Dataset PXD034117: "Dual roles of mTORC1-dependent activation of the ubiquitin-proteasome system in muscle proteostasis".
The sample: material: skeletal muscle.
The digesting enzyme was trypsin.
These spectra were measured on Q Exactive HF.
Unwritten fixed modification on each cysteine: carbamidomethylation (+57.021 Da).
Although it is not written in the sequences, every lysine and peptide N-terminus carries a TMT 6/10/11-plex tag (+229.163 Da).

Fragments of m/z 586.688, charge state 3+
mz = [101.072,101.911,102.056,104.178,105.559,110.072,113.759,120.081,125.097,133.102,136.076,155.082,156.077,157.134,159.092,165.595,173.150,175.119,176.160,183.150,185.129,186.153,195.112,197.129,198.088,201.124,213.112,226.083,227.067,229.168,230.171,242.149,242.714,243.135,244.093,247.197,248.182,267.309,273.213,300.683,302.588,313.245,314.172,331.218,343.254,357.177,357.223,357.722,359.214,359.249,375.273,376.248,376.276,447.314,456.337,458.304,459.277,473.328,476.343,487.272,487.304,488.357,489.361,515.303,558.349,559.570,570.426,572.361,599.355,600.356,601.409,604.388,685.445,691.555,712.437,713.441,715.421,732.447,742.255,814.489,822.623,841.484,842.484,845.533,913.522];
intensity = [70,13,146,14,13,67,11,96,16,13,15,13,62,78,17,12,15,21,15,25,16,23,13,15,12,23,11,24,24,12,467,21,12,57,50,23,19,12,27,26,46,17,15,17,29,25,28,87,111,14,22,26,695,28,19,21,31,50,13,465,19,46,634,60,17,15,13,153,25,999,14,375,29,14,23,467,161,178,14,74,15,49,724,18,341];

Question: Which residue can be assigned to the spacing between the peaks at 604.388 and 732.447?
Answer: The gap comes to 128.059. The residue that fits is glutamine (Q), residue mass 128.059.

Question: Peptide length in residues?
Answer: Its length is 11 residues.

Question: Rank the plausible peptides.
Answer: EQLLEALQDLK
Conf.: confident
Also possible: none found

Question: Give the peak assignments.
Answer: 376.28 -> y(1); 489.36 -> y(2); 604.39 -> y(3); 732.45 -> y(4); 845.53 -> y(5); 359.21 -> b(1); 487.27 -> b(2); 600.36 -> b(3); 713.44 -> b(4); 842.48 -> b(5); 913.52 -> b(6); 359.25 -> y(1)-NH3; 715.42 -> y(4)-NH3; 357.72 -> y(4)-H2O^2+; 331.22 -> a(1); 459.28 -> a(2); 572.36 -> a(3); 685.45 -> a(4); 814.49 -> a(5); 157.13 -> internal AL-CO; 185.13 -> internal AL; 242.15 -> internal QL; 243.14 -> internal LE; 244.09 -> internal QD; 314.17 -> internal LEA; 357.18 -> internal LQD; 101.07 -> immonium Q; 102.06 -> immonium E; 230.17 -> cleaved tag